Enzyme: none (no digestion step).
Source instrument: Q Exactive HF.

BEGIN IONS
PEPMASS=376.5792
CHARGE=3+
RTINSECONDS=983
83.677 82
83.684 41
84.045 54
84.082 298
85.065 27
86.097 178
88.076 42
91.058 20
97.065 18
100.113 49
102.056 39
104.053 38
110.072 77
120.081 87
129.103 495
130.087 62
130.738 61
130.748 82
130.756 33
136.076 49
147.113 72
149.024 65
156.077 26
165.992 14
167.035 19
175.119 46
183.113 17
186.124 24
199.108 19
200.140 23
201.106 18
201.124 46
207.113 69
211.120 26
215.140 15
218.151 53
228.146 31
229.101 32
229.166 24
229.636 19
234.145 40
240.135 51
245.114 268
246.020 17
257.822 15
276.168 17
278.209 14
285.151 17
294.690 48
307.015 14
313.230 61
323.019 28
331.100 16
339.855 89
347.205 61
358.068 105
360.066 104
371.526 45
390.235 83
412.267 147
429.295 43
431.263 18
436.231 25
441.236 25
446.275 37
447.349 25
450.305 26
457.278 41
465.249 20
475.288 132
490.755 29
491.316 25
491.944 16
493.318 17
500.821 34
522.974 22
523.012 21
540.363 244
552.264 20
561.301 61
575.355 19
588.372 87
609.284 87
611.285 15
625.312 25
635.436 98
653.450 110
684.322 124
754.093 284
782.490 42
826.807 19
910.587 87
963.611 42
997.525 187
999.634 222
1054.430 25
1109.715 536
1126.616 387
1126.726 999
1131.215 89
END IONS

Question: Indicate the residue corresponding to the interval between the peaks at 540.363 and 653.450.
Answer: The distance between the peaks is 113.087, which fits the residue mass of leucine or isoleucine (L/I), 113.084.

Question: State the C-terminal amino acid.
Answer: Lysine (K)

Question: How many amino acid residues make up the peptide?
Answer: 10 amino acid residues.

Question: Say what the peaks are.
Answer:
Imm-E-H2O 84.045
Imm-K-NH3 84.082
Imm-L/I 86.097
Imm-E 102.056
y1-H2O 129.103
y1-NH3 130.087
y1 147.113
y2-H2O 200.140
y2-NH3 201.124
b2-NH3 211.120
y2 218.151
b2 228.146
y4-NH3^2+ 229.636
y5^2+ 294.690
b4 412.267
y4-H2O 457.278
y4 475.288
b9^2+ 491.316
b5 540.363
y5 588.372
b6-H2O 635.436
b6 653.450
b7 782.490
b8 910.587
b9-H2O 963.611

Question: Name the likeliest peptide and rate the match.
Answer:
1. ARIAKLEKAK | 99%

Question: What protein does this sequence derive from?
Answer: Large ribosomal subunit protein eL8 (RPL7A, P62424), residues 248 to 257.